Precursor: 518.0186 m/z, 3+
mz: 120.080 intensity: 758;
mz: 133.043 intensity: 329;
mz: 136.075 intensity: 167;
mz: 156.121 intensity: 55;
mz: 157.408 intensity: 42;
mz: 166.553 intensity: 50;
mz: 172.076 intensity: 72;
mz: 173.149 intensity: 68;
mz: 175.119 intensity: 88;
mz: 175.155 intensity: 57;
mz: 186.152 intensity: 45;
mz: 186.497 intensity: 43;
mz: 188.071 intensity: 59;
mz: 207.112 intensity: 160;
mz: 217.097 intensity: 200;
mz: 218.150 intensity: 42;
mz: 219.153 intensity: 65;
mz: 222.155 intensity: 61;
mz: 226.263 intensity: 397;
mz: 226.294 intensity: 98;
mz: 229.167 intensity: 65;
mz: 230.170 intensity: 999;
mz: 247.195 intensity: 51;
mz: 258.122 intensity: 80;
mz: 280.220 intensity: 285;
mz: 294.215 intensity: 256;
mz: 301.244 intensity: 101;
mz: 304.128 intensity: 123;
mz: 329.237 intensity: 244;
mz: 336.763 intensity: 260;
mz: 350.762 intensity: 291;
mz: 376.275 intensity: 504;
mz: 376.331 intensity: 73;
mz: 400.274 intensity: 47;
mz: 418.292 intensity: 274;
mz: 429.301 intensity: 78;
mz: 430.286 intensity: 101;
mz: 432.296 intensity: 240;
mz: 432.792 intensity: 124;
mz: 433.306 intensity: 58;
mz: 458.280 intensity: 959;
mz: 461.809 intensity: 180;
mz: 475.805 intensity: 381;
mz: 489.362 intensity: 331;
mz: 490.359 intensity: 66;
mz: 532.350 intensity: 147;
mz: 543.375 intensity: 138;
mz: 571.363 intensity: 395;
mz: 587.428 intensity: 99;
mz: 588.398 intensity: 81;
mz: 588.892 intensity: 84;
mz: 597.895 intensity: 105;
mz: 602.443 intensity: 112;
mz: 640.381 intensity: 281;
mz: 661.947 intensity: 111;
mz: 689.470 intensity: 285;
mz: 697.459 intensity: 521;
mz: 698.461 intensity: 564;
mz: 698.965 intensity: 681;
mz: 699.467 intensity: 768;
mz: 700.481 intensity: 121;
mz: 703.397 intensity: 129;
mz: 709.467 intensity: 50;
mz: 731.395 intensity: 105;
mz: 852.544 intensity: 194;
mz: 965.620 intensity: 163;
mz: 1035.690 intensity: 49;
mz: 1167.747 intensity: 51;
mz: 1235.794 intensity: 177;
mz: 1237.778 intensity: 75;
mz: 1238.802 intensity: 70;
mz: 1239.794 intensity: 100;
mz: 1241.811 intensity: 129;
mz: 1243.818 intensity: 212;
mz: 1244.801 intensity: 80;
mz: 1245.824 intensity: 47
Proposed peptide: (tmt)-K(tmt)LYSLLK(tmt)
Estimated probability: 0.65
Competing matches: (tmt)-K(tmt)LYSILK(tmt) (confidence 0.35)
Marked peaks, taking the likeliest candidate:
376.275 y1
489.362 y2
602.443 y3
689.470 y4
852.544 y5
965.620 y6
587.428 b1
294.215 b1^2
350.762 b2^2
432.296 b3^2
475.805 b4^2
532.350 b5^2
588.892 b6^2
136.075 imm Y
230.170 cleaved tag

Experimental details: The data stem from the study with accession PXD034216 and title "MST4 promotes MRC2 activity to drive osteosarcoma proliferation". The sample under study is from Homo sapiens. Sample details: strain: SaOS-2; material: osteosarcoma cells; tmt mix: MST4 overexpression and empty vector control, three replicates each. enzyme=trypsin. Precursors were fragmented using HCD; instrument: Orbitrap Fusion.